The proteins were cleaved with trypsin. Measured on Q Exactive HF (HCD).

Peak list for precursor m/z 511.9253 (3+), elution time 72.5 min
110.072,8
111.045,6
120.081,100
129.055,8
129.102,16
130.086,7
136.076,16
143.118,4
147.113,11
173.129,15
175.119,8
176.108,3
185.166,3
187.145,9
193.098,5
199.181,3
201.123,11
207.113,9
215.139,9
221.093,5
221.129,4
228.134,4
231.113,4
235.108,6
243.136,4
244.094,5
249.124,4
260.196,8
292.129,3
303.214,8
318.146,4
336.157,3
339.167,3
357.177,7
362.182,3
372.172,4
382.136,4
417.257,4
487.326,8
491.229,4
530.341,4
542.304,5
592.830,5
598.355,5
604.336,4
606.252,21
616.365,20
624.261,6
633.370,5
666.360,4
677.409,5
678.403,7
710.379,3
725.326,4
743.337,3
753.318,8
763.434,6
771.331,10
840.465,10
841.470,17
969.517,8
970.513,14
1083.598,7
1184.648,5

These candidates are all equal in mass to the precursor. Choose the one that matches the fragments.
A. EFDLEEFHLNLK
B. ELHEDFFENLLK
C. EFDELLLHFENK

B - ELHEDFFENLLK. For the b and y ions, the match counts are 3 for A, 9 for B and 1 for C.

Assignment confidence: 0.99
Ion assignments: 147.113 -> y1 +K, 260.196 -> y2 +L, 187.145 -> y3^2 +L, 487.326 -> y4 +N, 616.365 -> y5 +E, 763.434 -> y6 +F, 243.136 -> b2 +EL, 624.261 -> b5 +HED, 771.331 -> b6 +F, 129.102 -> y1-H2O, 130.086 -> y1-NH3, 598.355 -> y5-H2O, 362.182 -> b3-H2O, 491.229 -> b4-H2O, 606.252 -> b5-H2O, 753.318 -> b6-H2O, 215.139 -> a2, 743.337 -> a6, 228.134 -> internal NL, 244.094 -> internal EN, 339.167 -> internal ENL-H2O, 357.177 -> internal ENL, 382.136 -> internal HED, 110.072 -> immonium H, 120.081 -> immonium F
Another precursor seems to contribute: LSFTLEYFLNKR [z=3] - 175.119 -> y1, 201.123 -> b2, 303.214 -> y2, 417.257 -> y3, 530.341 -> y4, 677.409 -> y5, 969.517 -> y7